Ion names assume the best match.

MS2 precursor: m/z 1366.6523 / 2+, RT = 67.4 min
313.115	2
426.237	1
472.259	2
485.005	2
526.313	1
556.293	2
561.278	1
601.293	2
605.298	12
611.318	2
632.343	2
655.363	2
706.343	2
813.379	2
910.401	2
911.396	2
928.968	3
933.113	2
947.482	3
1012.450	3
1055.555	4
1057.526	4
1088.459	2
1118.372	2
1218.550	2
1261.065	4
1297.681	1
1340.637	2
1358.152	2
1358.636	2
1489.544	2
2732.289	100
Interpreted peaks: y5 at 605.298, b10 at 1055.555, parent-NH3 2+ at 1358.152, y8 at 910.401, y6 at 706.343, b5 at 526.313, b12 at 1297.681
Sequence: VLIEATSNQVNQFGGYTGM(+15.99)TPADFR
Estimated confidence: 90%
Theoretical neutral mass: 2731.2912 Da
Precursor error: -0.4 ppm
Bonds covered: 6 of 24
Protein match: D-tagatose-1,6-bisphosphate aldolase subunit GatZ (gatZ, Q8X7H4)
Location: 41-65
Observed mass: 2731.290 Da
Order taken from the database: V1-A5, T6-V10, N11-Q12, F13-T17, G18-M19, P21-R25

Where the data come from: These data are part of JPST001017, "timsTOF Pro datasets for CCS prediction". The sample is from Escherichia coli. Experimental condition: run type: fraction series; extract: tryptic digest, SCX StageTip fractionation; fraction: SCX fraction 1. The proteins underwent trypsin digestion. Measurements were performed with timsTOF Pro as the instrument.